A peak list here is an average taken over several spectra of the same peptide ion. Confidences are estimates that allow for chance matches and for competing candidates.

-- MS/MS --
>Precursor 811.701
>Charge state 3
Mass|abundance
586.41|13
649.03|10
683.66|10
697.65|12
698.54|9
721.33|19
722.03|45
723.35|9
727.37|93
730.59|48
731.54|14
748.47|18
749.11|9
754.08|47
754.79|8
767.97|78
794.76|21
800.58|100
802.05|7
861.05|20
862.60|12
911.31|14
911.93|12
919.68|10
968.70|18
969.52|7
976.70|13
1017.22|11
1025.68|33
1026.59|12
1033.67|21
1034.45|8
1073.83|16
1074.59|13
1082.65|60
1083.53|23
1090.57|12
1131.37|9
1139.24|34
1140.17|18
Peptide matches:
  GVLNNNTYYS[Phospho]NNYLHPLNDK [80%]
  GVLNNNT[Phospho]YYSNNYLHPLNDK [5%]
  GVLNNNTYYSNNY[Phospho]LHPLNDK [5%]
The site of the modification is ambiguous.
Fragment assignments, taking the likeliest candidate:
y(5)	586.41
y(11)-H3PO4^2+	649.03
y(17)^3+	722.03
y(6)	723.35
y(12)-H3PO4^2+	730.59
y(13)^2+	861.05
y(14)-H3PO4^2+	862.60
y(14)^2+	911.31
y(15)-H3PO4^2+	919.68
y(15)^2+	968.70
y(16)-H3PO4^2+	976.70
y(16)^2+	1025.68
y(17)-H3PO4^2+	1033.67
y(17)^2+	1082.65
y(18)^2+	1139.24

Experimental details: Sample from Plasmodium falciparum. Note that fragmentation was by CID. Fragment tolerance: 0.5 m/z.